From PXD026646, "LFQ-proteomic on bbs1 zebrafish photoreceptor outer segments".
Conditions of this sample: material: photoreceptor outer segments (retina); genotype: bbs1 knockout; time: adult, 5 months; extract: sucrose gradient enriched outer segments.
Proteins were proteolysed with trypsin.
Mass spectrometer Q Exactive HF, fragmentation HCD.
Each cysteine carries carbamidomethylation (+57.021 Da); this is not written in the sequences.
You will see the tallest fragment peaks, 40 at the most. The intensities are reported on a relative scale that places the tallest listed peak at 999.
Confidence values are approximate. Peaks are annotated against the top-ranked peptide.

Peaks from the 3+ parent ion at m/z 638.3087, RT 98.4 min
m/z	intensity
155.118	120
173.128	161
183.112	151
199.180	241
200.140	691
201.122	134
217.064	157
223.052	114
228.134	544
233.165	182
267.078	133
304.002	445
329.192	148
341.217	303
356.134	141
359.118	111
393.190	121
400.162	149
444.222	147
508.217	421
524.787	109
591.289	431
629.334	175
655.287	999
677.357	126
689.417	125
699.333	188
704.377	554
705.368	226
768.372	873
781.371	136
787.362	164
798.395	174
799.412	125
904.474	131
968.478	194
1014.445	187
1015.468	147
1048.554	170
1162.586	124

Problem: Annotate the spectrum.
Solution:
m/z 393.190: y3
m/z 508.217: y4
m/z 655.287: y5
m/z 768.372: y6
m/z 968.478: y8
m/z 228.134: b2
m/z 341.217: b3
m/z 699.333: b6
m/z 798.395: b7
m/z 329.192: y3-64
m/z 444.222: y4-64
m/z 591.289: y5-64
m/z 781.371: b7-17
m/z 1014.445: b9-18
m/z 200.140: a2
m/z 173.128: internal SL-28
m/z 183.112: internal SL-18
m/z 201.122: internal SL
m/z 359.118: internal NED

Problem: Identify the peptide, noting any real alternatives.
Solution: NLINEDVM[Oxidation]SLLFDM[Oxidation]AR (high)

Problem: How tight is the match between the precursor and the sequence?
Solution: Calculated m/z 638.3096 implies an error of -1.4 ppm.

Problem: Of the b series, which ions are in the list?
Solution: b2, b3, b6 and b7.

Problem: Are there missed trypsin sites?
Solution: Missed cleavages: none.